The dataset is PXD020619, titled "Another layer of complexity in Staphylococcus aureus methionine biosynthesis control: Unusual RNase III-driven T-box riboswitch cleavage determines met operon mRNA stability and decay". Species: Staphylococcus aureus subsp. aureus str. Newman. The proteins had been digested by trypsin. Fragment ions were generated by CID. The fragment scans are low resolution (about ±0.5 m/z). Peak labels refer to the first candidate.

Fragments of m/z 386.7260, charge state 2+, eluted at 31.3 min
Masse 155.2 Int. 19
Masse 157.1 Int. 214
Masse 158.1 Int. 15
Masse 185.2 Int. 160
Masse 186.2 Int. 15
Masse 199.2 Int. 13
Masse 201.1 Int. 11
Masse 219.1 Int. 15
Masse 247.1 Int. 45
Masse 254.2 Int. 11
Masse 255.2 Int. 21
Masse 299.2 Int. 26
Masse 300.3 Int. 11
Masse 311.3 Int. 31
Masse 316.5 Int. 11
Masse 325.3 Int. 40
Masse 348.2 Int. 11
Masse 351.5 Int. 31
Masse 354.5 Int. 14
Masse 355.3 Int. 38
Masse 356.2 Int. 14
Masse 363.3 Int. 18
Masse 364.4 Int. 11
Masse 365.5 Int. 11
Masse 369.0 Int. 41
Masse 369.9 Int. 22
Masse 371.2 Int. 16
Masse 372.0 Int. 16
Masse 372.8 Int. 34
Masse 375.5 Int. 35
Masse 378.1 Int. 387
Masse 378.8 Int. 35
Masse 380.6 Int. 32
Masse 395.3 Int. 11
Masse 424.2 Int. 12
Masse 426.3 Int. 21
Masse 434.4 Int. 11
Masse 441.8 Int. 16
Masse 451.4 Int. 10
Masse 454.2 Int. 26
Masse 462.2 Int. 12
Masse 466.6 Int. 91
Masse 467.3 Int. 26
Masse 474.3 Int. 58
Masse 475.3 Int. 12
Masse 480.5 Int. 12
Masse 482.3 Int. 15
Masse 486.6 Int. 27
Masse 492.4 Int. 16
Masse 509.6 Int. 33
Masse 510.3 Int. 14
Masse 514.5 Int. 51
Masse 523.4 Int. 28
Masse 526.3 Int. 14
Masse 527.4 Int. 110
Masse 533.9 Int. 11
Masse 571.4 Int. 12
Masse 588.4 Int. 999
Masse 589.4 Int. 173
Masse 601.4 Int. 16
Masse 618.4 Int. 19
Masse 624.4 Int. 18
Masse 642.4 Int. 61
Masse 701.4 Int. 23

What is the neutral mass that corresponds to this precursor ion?
771.437 Da, from (m/z − 1.00728) × 2.

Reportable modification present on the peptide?
Yes, report a heavy SILAC label on K7.

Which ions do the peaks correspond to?
a2: 157.1
b2: 185.2
b3: 299.2
y3: 311.3
p-H2O(2+): 378.1
y4: 474.3
y4 isotope: 475.3
y5: 588.4
y5 isotope: 589.4
y6: 701.4

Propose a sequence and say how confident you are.
AINYGVK[+8.0142]
Estimated confidence: near certain

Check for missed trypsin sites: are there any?
No missed cleavages.

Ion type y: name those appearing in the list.
y3, y4, y5 and y6.

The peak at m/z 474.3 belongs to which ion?
m/z: 474.3 | Ion: y4 | Description: the last 4 residues (YGVK), charge 1+

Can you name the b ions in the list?
b2 and b3.